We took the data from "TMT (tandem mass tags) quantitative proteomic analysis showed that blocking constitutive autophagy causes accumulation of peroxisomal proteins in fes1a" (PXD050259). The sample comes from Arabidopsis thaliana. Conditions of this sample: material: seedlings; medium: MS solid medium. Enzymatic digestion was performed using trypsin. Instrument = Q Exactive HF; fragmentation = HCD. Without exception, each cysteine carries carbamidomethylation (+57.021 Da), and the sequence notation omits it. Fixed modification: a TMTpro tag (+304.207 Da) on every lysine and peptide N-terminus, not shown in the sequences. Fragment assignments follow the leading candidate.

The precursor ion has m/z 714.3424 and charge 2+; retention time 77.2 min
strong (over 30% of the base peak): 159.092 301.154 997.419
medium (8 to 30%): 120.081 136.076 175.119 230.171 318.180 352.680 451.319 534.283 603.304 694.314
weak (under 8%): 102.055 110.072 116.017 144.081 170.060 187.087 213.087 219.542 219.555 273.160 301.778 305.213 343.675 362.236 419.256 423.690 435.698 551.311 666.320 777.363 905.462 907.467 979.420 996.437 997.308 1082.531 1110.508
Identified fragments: y_2+ (318.180); b_1+ (362.236); b_2+ (419.256); b_3+ (534.283); b_4+ (694.314); b_7+ (997.419); b_8+ (1110.508); a_4+ (666.320); Imm-W (159.092); whole tag (305.213)
Hits:
- GGDCTSDIWI	0.99
PTMs: only the fixed ones
Formula: C55[13C]7H95N13[15N]2O21S
Cleavages seen: 6 of 9
Measured neutral mass: 1426.670 Da
Order not fixed by the main ion series: T5-D7, W9-I10